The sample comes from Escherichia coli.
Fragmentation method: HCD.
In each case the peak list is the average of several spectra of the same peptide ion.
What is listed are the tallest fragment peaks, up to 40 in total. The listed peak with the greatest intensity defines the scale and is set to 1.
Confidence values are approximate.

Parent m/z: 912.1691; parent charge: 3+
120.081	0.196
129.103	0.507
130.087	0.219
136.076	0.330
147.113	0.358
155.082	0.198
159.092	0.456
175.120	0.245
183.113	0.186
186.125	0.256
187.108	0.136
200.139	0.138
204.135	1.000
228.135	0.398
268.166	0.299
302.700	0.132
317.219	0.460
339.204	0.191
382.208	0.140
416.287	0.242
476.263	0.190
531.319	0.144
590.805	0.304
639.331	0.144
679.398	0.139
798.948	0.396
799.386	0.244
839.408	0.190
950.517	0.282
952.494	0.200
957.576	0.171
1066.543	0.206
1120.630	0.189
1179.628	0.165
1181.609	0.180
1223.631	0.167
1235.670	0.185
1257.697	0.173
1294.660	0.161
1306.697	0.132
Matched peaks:
129.103: y(1)-H2O
130.087: y(1)-NH3
136.076: Y immonium
147.113: y(1)
155.082: int PG
159.092: W immonium
186.125: y(2)-H2O
187.108: y(2)-NH3
204.135: y(2)
268.166: int PGL
317.219: y(3)
339.204: int PGLA
416.287: y(4)
476.263: int PGLAH
531.319: y(5)
639.331: int PGLAHY
798.948: b(15)-H2O²⁺
957.576: y(9)
1120.630: y(10)
1257.697: y(11)
Match: LIGWVAN[+0.9840]RIN[+0.9840]PGLAHYAEIIDVLGK, probability 0.90
Chemical formula: C127H200N32O35; Monoisotopic mass: 2733.4854 Da; Explained intensity: 60%; Backbone bonds with an ion: 8 of 24; Organism: Escherichia coli; Residues the ladder does not order: L1-A14, A17-I20